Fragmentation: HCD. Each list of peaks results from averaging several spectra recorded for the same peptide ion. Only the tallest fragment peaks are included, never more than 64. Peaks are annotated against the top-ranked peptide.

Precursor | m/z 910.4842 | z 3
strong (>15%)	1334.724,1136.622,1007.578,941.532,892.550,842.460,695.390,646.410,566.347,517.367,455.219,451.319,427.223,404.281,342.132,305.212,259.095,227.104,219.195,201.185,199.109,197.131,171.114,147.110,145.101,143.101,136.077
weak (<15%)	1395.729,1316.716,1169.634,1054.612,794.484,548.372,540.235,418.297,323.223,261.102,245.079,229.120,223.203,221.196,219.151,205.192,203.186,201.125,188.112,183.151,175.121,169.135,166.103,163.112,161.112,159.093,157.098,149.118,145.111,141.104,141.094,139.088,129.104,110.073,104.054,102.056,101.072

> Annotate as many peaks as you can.
451.319	y1
566.347	y2
695.390	y3
842.460	y4
941.532	y5
1054.612	y6
1169.634	y7
1395.729	y9
404.281	b1
517.367	b2
646.410	b3
892.550	b5
1007.578	b6
1136.622	b7
1334.724	b9
1316.716	b9-18
342.132	internal-DEP
455.219	internal-PEDI
540.235	internal-PTPED
102.056	imm E
305.212	cleaved tag

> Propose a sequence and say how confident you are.
[iTRAQ8plex]-VLEFVDEPTPEDIVFEDK[iTRAQ8plex], 99%